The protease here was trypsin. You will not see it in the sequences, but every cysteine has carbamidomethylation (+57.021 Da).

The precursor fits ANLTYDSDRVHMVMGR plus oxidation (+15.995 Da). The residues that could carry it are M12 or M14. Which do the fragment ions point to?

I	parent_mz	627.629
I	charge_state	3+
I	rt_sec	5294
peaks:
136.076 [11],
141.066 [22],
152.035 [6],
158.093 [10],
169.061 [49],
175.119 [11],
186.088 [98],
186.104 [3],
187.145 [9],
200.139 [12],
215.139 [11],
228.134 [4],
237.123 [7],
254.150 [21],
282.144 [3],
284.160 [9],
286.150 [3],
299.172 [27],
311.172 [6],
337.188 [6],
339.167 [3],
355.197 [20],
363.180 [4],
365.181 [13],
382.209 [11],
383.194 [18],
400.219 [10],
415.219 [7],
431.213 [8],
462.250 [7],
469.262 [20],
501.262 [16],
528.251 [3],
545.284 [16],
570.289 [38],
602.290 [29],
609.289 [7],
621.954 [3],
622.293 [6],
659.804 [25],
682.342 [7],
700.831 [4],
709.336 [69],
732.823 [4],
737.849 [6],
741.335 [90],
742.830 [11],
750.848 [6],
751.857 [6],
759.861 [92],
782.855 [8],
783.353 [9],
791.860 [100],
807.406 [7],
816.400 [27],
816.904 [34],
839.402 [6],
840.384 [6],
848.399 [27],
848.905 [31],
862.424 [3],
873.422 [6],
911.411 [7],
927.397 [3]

The fragment evidence, y3 at 363.180, y4 at 462.250 and b13(2+) at 759.861, agrees with M12 but not with M14. Modification site M12, peptide ANLTYDSDRVHM(ox)VMGR.

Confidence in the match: 0.98
Explained peaks:
136.076: Imm-Y
158.093: a2
169.061: b2-NH3
175.119: y1
186.088: b2
187.145: int(LT-CO)
200.139: int(NL-CO)
215.139: int(LT)
228.134: int(NL)
282.144: b3-NH3
299.172: b3
363.180: y3
382.209: b4-H2O
383.194: b4-NH3
400.219: b4
462.250: y4
469.262: y8-CH4SO(2+)
501.262: y8(2+)
545.284: y5-CH4SO
570.289: y10-CH4SO(2+)
602.290: y10(2+)
609.289: y5
621.954: parent-NH3(3+)
622.293: parent-NH3(3+) 13C
659.804: y11(2+)
682.342: y6-CH4SO
709.336: y12-CH4SO(2+)
732.823: y12-NH3(2+)
741.335: y12(2+)
750.848: b13-H2O(2+)
759.861: b13(2+)
782.855: y13-H2O(2+)
783.353: y13-NH3(2+)
791.860: y13(2+)
816.400: y14-CH4SO(2+)
816.904: y14-CH4SO(2+) 13C
839.402: y14-H2O(2+)
848.399: y14(2+)
848.905: y14(2+) 13C